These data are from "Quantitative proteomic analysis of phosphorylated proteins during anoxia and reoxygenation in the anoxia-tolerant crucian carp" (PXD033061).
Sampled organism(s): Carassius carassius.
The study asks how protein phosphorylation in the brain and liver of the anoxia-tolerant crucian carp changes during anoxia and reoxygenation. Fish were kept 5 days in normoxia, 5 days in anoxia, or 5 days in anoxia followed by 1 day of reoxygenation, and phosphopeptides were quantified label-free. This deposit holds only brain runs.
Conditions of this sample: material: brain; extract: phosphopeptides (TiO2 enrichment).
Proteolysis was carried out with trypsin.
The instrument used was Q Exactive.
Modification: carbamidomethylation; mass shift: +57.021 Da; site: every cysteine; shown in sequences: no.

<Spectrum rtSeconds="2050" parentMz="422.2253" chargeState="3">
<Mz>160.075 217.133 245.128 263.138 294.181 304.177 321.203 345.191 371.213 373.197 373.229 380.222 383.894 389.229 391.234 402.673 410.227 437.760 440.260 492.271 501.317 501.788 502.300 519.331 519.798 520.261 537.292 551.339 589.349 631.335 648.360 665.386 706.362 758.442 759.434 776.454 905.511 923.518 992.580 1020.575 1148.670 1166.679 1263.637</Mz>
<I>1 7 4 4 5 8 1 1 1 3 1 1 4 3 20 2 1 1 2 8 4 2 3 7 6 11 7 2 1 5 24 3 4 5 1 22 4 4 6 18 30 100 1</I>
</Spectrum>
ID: RFS[Phospho]FKKPFK - 99%
Elemental formula: C59H90N15O14P; Calculated mass: 1263.6529 Da; Precursor mass error: +0.9 ppm; Explained intensity: 37%; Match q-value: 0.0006; Order taken from the database: R1-F2, S3-K5, F8-K9
Fragment assignments: b5-H3PO4 = 648.36 | b6-H3PO4 = 776.45 | y3 = 391.23 | b8-H3PO4 = 1020.58 | b4-H3PO4 = 520.26 | b2 = 304.18 | y4 = 519.33 | y2 = 294.18 | y4-H2O = 501.32 | b3-H3PO4 = 373.20 | y6-NH3²⁺ = 389.23 | y4-NH3 = 502.30